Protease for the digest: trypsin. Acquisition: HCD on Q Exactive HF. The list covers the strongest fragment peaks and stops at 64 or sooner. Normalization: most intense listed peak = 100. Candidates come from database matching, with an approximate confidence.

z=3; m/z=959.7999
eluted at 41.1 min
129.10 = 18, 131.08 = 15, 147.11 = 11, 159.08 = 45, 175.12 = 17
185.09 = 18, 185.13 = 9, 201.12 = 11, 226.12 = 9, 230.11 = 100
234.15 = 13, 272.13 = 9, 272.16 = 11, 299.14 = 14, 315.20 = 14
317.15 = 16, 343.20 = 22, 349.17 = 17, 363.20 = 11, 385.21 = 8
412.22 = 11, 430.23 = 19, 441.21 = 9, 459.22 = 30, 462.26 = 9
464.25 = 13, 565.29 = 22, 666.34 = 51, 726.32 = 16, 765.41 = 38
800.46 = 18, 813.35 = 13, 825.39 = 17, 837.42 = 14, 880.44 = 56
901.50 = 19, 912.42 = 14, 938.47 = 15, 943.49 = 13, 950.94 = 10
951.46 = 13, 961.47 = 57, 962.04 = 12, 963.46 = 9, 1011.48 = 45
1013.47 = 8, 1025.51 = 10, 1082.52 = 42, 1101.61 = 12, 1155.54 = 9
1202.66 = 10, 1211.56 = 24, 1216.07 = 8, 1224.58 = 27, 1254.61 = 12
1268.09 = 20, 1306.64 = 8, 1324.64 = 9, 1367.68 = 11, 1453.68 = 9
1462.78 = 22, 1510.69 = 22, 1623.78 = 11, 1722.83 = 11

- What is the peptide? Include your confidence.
    SAALSPNYDHVVLGGGQEAMDVTTTSTR | very high

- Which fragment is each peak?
  - 175.12: y(1)
- 363.20: y(3)
- 464.25: y(4)
- 565.29: y(5)
- 666.34: y(6)
- 765.41: y(7)
- 880.44: y(8)
- 1011.48: y(9)
- 1082.52: y(10)
- 1211.56: y(11)
- 1510.69: y(15)
- 1623.78: y(16)
- 1722.83: y(17)
- 1224.58: y(23)^2
- 1268.09: y(24)^2
- 1324.64: y(25)^2
- 159.08: b(2)
- 230.11: b(3)
- 343.20: b(4)
- 430.23: b(5)
- 1155.54: b(11)
- 1254.61: b(12)
- 1216.07: y(23)-NH3^2
- 412.22: b(5)-H2O
- 131.08: a(2)
- 315.20: a(4)
- 185.09: internal-SP
- 185.13: internal-AL
- 201.12: internal-LS
- 272.16: internal-ALS
- 299.14: internal-SPN
- 726.32: internal-PNYDHV